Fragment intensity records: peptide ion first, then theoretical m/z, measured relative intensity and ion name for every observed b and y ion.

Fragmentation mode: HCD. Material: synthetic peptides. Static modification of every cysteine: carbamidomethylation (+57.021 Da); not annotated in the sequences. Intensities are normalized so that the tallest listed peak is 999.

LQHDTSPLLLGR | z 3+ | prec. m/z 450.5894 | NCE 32
175.119	140	y1
229.658	20	y4 2+
232.140	230	y2
242.150	20	b2
334.726	130	y6 2+
341.661	20	b6 2+
345.224	609	y3
379.209	60	b3
390.188	80	b7 2+
458.309	999	y4
494.236	50	b4
571.393	320	y5
595.283	50	b5
668.445	200	y6
682.315	260	b6
779.368	20	b7
892.452	100	b8
1005.536	10	b9

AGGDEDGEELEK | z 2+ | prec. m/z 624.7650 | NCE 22
129.066	260	b2
147.113	370	y1
186.087	210	b3
276.155	450	y2
301.114	549	b4
389.239	300	y3
430.157	390	b5
474.711	50	y8 2+
518.282	300	y4
532.225	110	y9 2+
545.184	350	b6
560.736	619	y10 2+
589.246	689	y11 2+
602.205	20	b7
647.325	110	y5
704.346	719	y6
731.248	120	b8
819.373	999	y7
860.290	120	b9
948.416	500	y8
973.375	170	b10
1063.443	180	y9
1102.417	190	b11
1120.464	290	y10
1177.485	120	y11

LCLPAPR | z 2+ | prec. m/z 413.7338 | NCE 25
220.634	30	y4 2+
272.172	20	y2
274.122	529	b2
277.176	20	y5 2+
343.209	20	y3
357.192	30	y6 2+
387.206	70	b3
440.262	999	y4
553.346	579	y5
713.376	160	y6

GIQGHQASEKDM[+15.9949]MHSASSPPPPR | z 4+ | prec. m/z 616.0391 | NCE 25
282.169	999	y5 2+
466.277	500	y4
551.908	500	b15 3+
563.330	999	y5
575.587	500	b16 3+
604.598	166	b17 3+
633.609	500	b18 3+
650.362	166	y6
721.662	666	y20 3+
737.394	500	y7
764.348	666	y21 3+
808.431	333	y8
949.910	333	b18 2+